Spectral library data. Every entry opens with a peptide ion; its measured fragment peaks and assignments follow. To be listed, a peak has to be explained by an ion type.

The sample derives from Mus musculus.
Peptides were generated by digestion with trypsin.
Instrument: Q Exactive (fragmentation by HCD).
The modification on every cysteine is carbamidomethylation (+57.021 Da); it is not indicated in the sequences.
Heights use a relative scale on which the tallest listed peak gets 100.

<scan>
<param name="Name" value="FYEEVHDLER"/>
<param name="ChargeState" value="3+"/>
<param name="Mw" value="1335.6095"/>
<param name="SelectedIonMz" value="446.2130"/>
<mz>120.081 136.076 669.333 335.170 283.145 532.274 175.120 110.072 504.742 265.119 417.247 293.114 768.401 897.445 595.278 384.703 259.093 513.746 422.158 231.098 440.221 241.082 102.056 253.094 449.221 158.093 237.135 495.220 304.161 112.088 348.164 366.179</mz>
<intensity>100 63 24 22 20 20 16 16 14 12 12 10 10 7 6 6 6 5 5 5 4 4 3 3 3 3 2 2 1 1 1 1</intensity>
<ion>"F immonium" "Y immonium" "y5" "y5++" "a2" "y4" "y1" "H immonium" "y8-H2O++" "YE-CO internal" "y3" "YE internal" "y6" "y7" "y9++" "y6++" "EE internal" "y8++" "YEE internal" "EE-CO internal" "y7-H2O++" "EE-H2O internal" "E immonium" "HD internal" "y7++" "y1-NH3" "VH internal" "EEVH internal" "y2" "R-NH3 immonium" "EVH-H2O internal" "EVH internal"</ion>
</scan>
Posterior probability: 99%